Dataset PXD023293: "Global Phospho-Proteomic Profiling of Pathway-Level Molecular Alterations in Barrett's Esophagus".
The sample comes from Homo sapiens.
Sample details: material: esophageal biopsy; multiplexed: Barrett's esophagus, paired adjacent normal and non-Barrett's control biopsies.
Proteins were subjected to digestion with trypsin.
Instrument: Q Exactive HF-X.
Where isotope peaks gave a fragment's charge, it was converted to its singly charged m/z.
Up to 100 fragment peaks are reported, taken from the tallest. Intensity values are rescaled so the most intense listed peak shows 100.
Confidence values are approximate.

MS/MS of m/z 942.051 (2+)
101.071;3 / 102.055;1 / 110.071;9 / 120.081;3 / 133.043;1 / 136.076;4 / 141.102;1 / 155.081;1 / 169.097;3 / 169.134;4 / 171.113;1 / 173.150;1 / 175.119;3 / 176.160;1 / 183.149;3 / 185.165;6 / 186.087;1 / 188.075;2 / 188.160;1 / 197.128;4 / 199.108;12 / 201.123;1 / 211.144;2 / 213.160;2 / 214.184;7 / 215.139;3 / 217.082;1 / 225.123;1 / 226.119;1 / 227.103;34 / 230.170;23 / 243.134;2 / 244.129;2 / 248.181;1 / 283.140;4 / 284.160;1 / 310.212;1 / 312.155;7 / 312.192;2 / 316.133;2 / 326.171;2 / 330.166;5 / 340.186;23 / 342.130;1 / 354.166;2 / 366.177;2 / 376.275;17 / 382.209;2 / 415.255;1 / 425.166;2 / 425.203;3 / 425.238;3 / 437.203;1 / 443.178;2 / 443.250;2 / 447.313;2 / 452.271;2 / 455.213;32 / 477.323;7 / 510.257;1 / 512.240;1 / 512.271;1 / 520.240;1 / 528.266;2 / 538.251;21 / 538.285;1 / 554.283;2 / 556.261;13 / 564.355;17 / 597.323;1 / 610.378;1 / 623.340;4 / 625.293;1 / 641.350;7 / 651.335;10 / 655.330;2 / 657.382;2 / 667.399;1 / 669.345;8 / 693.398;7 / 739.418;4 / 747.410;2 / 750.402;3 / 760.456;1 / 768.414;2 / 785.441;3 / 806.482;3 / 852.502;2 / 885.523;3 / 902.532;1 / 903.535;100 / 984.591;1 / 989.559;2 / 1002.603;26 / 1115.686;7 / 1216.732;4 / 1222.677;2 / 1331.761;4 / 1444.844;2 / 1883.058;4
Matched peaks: y6 903.535, internal-PELD 455.213, y7 1002.603, internal-PEL 340.186, intact tag 230.170, y3 564.355, y1 376.275, internal-PELDT 556.261, internal-PELDTI 669.345, internal-LDT-H2O 312.155, y4 693.398, y8 1115.686, y2 477.323, a2 185.165, internal-LDT 330.166, y10 1331.761, y9 1216.732, y5 806.482, b7-H2O 750.402, internal-VPE 326.171, b2 213.160, b7 768.414, y10-H2O^2+ 657.382, internal-PLEST 528.266, internal-LDTI 443.250, y11 1444.844, imm(E) 102.055, b3 310.212, y7-H2O 984.591
Candidates, best first:
* LVPELDTIVPLESTK[TMT6plex] | almost certain, 99%
Mods: a TMT 6/10/11-plex tag on K15
Elemental formula: C83[13C]4H148N17[15N]O27
Bond coverage: 13 of 14
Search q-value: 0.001
Protein match: Propionyl-CoA carboxylase beta chain, mitochondrial (PCCB, P05166)
Position in protein: 298-312
Measured neutral mass: 1882.087 Da
Order not fixed by the main ion series: L1-V2